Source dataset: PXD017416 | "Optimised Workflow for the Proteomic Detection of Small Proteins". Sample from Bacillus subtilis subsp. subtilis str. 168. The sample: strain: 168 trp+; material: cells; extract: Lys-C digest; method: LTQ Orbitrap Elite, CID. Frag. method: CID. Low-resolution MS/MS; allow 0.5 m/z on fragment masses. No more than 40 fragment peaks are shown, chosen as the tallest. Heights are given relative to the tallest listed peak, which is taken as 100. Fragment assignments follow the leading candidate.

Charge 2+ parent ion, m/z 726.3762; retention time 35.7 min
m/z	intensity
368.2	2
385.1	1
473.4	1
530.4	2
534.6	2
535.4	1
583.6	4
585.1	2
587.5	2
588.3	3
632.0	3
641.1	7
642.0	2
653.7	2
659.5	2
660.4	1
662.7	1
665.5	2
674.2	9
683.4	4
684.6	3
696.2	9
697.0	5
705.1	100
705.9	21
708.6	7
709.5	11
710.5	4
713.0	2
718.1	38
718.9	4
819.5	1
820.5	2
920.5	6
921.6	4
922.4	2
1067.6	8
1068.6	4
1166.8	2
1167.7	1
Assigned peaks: y4 530.4, y7 +TC(cam)E 920.5, y8 +F 1067.6, y9 +V 1166.8, y10++ +N 641.1, y10-H2O++ 632.0, y7 13C 921.6, y8 13C 1068.6, y9 13C 1167.7
Candidate sequences:
  K(carb)NVFTC(cam)ENIRK 45%
  (carb)-KNVFTC(cam)ENIRK 40%
Source protein: Isochorismatase (dhbB, P45743)